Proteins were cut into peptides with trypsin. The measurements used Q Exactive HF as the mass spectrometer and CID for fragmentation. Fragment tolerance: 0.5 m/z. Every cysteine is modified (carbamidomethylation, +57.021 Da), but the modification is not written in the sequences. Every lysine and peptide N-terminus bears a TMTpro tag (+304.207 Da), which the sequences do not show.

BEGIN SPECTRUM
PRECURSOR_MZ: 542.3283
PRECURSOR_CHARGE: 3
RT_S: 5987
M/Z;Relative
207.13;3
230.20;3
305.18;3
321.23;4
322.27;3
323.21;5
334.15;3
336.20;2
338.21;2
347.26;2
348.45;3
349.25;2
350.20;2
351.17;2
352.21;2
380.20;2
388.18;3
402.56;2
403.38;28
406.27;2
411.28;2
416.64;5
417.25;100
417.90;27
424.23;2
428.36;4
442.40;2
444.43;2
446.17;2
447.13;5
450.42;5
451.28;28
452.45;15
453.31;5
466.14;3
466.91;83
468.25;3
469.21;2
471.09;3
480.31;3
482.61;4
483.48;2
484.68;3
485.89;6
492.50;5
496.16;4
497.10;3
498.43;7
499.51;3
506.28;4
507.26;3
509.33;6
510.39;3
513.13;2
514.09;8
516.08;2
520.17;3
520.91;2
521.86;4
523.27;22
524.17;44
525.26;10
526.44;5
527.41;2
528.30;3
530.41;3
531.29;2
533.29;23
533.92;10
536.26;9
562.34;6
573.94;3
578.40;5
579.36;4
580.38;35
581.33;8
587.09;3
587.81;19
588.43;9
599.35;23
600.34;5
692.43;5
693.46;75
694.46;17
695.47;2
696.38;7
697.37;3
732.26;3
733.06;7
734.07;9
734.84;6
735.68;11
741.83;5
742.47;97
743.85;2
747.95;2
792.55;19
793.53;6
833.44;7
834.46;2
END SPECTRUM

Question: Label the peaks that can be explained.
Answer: 451.28 -> y1 +K, 580.38 -> y2 +E, 693.46 -> y3 +L, 792.55 -> y4 +V, 599.35 -> b2 +FF, 696.38 -> b3 +P, 833.44 -> b4 +H, 417.25 -> b4++, 466.91 -> b5++ +V, 523.27 -> b6++ +L, 587.81 -> b7++ or y7++, 600.34 -> b2 iso1, 694.46 -> y3 iso1, 697.37 -> b3 iso1, 793.53 -> y4 iso1, 834.46 -> b4 iso1

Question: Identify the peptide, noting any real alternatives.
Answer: FFPHVLEK
Confidence in the match: confident
Could also be: none

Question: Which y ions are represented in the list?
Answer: y1, y2, y3 and y4.